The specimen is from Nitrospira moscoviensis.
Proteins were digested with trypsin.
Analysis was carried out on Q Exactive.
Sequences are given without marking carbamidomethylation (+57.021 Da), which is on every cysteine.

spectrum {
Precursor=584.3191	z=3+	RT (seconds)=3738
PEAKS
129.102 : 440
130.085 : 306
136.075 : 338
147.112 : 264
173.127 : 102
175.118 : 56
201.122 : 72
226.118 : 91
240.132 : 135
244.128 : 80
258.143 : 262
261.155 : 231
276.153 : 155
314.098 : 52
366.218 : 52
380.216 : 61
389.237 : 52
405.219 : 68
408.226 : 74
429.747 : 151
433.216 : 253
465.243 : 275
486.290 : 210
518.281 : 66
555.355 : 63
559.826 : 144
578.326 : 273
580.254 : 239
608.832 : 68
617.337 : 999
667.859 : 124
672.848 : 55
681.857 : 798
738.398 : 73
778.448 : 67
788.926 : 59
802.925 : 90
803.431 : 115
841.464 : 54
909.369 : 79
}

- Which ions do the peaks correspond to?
  617.337 is b10^2 | 681.857 is b11^2 | 129.102 is y1-18 | 136.075 is immonium Y | 130.085 is y1-17 | 147.112 is y1 | 258.143 is y2-18 | 486.290 is b8^2 | 276.153 is y2 | 429.747 is b7^2 | 559.826 is b9^2 | 803.431 is b13^2+i | 802.925 is b13^2 | 738.398 is b12^2 | 608.832 is b10-17^2 | 518.281 is y4 | 380.216 is b6^2 | 788.926 is y13-18^2 | 672.848 is b11-18^2 | 841.464 is b7-17 | 389.237 is y3

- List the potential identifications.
  RRPYSVVLFDEIEK
How sure: 99%

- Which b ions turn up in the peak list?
  b6, b7, b8, b9, b10, b11, b12 and b13.

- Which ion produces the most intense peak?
  mz=617.337; ion=b10^2; description=the first 10 residues (RRPYSVVLFD), charge 2+

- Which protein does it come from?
  Negative regulator of genetic competence ClpC/MecB (clpC, A0A0K2GD33), residues 605 to 618.